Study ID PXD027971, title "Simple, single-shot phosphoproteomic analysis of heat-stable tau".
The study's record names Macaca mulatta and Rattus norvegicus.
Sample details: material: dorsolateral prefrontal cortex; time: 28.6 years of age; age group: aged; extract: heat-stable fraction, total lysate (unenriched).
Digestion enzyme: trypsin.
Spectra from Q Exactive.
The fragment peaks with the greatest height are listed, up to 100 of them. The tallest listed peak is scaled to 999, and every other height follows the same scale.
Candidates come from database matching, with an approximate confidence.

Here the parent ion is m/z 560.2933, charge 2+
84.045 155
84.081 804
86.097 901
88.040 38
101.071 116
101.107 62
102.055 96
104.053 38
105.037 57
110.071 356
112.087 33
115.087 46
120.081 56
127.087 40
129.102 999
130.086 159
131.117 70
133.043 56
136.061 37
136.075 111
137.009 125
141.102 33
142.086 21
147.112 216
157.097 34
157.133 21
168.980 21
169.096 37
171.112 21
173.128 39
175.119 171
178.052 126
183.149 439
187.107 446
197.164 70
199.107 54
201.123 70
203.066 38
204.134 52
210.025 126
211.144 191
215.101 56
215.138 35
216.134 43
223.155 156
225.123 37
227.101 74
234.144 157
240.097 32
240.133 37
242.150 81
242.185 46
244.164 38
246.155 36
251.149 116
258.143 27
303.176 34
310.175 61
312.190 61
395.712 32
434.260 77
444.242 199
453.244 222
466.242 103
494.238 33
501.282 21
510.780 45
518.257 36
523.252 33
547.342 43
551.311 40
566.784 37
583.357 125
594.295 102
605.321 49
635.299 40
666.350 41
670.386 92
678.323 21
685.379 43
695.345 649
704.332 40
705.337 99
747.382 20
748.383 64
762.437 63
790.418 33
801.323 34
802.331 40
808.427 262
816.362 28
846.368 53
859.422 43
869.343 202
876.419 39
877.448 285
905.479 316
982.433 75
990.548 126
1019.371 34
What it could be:
- DVPLTQYQR [0.99]
Formula: C49H78N14O16
Calculated mass: 1118.5720 Da
Precursor mass error: +0.0 ppm
Explained intensity: 35%
Cleavages seen: 7 of 8
From protein: MAP6 domain-containing protein 1 (MAP6D1, H9FZZ6)
Neutral mass: 1118.572 Da
Order not fixed by the main ion series: D1-V2
Marked peaks: 84.045 [immonium Q-NH3]; 86.097 [immonium L/I]; 88.040 [a1]; 101.071 [immonium Q]; 112.087 [immonium R-NH3]; 136.075 [immonium Y]; 175.119 [y1]; 187.107 [a2]; 215.101 [b2]; 303.176 [y2]; 312.190 [int PLT]; 395.712 [y6-H2O++]; 444.242 [y7-H2O++]; 453.244 [y7++]; 466.242 [y3]; 594.295 [y4]; 678.323 [y5-NH3]; 695.345 [y5]; 790.418 [y6-H2O]; 808.427 [y6]; 905.479 [y7]